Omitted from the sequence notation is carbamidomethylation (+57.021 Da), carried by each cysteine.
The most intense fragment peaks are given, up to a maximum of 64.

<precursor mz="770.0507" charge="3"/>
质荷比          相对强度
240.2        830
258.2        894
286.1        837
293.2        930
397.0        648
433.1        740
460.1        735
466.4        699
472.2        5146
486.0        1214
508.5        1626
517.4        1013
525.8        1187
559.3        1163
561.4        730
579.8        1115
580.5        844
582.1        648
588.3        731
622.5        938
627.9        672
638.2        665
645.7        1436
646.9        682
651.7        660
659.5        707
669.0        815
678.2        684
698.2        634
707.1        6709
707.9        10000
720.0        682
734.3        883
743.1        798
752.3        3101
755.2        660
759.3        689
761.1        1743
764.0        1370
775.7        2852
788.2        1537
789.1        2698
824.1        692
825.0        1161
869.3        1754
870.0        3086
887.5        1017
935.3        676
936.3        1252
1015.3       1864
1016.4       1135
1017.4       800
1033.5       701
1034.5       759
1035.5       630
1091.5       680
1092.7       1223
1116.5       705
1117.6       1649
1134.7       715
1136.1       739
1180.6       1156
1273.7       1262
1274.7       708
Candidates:
- TEKAVTASNDEEDLLIAGEFR [70%]
Matched peaks:
* 517.4 = y9++
* 582.1 = y10++
* 752.3 = b14++
* 761.1 = y13++
* 764.0 = p-H2O+++
* 1033.5 = y9+
* 1273.7 = y11-H2O+
* 1274.7 = y11-H2O+ isotope

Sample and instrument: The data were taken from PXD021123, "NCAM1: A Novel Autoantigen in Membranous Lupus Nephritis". Material from Homo sapiens was analysed. Digestion protease: trypsin. What were the spectra measured on? Orbitrap Fusion Lumos. MS2 resolution: low (0.5 m/z tolerance).